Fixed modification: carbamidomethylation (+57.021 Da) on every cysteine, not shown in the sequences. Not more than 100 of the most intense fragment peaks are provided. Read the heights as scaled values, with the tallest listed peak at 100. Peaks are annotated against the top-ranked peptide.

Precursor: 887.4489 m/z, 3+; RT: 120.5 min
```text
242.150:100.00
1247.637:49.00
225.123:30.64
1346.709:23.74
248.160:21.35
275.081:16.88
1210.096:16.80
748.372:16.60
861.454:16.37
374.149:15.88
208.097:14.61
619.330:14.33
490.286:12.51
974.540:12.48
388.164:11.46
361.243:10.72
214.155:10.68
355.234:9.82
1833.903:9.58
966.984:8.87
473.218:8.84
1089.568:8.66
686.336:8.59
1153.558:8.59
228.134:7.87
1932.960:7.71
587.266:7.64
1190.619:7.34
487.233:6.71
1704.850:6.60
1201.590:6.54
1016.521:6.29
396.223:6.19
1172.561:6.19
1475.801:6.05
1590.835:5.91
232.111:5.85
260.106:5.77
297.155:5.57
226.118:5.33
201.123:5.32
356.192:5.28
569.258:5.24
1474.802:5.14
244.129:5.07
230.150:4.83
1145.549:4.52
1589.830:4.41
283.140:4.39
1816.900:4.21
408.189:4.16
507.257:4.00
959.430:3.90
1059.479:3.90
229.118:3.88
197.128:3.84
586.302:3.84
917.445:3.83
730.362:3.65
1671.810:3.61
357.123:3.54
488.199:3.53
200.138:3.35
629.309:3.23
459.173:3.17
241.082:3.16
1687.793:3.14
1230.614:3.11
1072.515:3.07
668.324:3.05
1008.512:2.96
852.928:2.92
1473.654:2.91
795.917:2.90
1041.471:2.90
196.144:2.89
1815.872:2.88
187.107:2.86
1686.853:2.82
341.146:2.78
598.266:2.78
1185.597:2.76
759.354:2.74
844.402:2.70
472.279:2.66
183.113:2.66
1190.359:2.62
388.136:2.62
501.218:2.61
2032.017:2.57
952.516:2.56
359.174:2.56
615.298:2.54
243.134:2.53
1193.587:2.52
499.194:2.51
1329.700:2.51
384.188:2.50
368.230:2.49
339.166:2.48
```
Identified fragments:
* 248.160 = y2 +TK
* 361.243 = y3 +I
* 490.286 = y4 +E
* 619.330 = y5 +E
* 748.372 = y6 +E
* 861.454 = y7 +L
* 974.540 = y8 +I
* 1089.568 = y9 +D
* 1190.619 = y10 +T
* 1247.637 = y11 +G
* 1346.709 = y12 +V
* 1474.802 = y13 +K
* 1589.830 = y14 +D
* 1704.850 = y15 +D
* 852.928 = y15^2
* 1833.903 = y16 +E
* 917.445 = y16^2
* 1932.960 = y17 +V
* 966.984 = y17^2
* 2032.017 = y18 +V
* 1016.521 = y18^2
* 1153.558 = y20^2 +NC
* 1210.096 = y21^2 +I
* 242.150 = b2 +LQ
* 355.234 = b3 +I
* 629.309 = b5 +NC
* 230.150 = y2-18
* 472.279 = y4-18
* 730.362 = y6-18
* 1230.614 = y11-17
* 1686.853 = y15-18
* 1815.872 = y16-18
* 1201.590 = y21-17^2
* 225.123 = b2-17
* 214.155 = a2
* 200.138 = IN-28 internal
* 201.123 = VE-28 internal
* 228.134 = IN internal
* 229.118 = VE internal
* 232.111 = CV-28 internal
* 243.134 = LE internal
* 244.129 = DK internal
* 260.106 = CV internal
* 275.081 = NC internal
* 356.192 = QIN internal
* 359.174 = CVV internal
* 374.149 = NCV internal
* 388.136 = EEE internal
* 388.164 = INC internal
* 459.173 = VEDD internal
* 473.218 = NCVV internal
* 487.233 = INCV internal
* 488.199 = EDDK internal
* 501.218 = LEEE internal
* 1475.801 = y13 iso1
* 1590.835 = y14 iso1
What it could be:
1. LQINCVVEDDKVGTDILEEEITK 0.99
Modified residues: only the fixed ones
Theoretical neutral mass: 2659.3262 Da
Share of listed intensity explained: 77%
Source protein: Eukaryotic translation elongation factor 1 delta a (guanine nucleotide exchange protein) (eef1da, A0A8C4HKS0)
Location: 414-436
Stretches of unproven order: L1-Q2, N4-C5, T22-K23

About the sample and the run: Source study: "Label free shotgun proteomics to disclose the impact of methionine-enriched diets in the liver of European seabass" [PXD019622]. Material from Dicentrarchus labrax was analysed. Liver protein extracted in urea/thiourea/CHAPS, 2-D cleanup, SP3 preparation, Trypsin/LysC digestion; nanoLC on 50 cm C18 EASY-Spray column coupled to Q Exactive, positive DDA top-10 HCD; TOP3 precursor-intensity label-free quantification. Conditions of this sample: material: liver; time: 85 days of feeding. Protease: trypsin. Recorded on Q Exactive.